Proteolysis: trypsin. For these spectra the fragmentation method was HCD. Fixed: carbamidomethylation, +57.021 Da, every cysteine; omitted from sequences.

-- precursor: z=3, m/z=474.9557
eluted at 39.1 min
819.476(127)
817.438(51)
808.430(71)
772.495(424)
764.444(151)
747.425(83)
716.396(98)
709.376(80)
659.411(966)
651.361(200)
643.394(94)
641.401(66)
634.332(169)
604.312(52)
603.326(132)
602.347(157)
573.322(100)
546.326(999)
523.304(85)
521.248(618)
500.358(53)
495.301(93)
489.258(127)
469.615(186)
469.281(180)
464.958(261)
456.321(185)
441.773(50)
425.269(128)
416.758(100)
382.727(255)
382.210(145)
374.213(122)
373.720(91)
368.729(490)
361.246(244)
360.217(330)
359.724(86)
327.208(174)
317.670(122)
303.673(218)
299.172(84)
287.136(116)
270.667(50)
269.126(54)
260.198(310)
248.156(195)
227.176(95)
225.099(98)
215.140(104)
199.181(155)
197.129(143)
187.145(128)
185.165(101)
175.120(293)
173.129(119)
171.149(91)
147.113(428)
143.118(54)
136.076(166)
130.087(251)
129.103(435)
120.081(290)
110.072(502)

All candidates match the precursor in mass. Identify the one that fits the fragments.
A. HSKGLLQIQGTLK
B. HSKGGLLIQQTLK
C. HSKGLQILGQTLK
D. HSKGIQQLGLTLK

Best fit: C
Matched b and y ions by option: 10 for A, 5 for B, 12 for C and 8 for D.

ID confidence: 99%
Peaks accounted for: y5 = 546.326 | y6 = 659.411 | H immonium = 110.072 | y1-H2O = 129.103 | y1 = 147.113 | y7 = 772.495 | y2 = 260.198 | b7^2+ = 382.727 | y1-NH3 = 130.087 | y3 = 361.246 | b6 = 651.361 | p-NH3^3+ isotope = 469.615 | p-NH3^3+ = 469.281 | b6-NH3 = 634.332 | internal IL-CO = 199.181 | b7 = 764.444 | internal TL-H2O = 197.129 | internal TL-CO = 187.145 | b6-NH3^2+ = 317.670 | b7-NH3^2+ = 374.213 | internal GQT = 287.136 | internal TL = 215.140 | b11-H2O^2+ = 573.322 | b2 = 225.099 | internal IL = 227.176 | y12^2+ = 643.394 | b7-H2O^2+ = 373.720 | b5 = 523.304 | internal GLQ = 299.172 | b7-NH3 = 747.425 | y6-H2O = 641.401 | internal GQT-H2O = 269.126 | y8-H2O^2+ = 441.773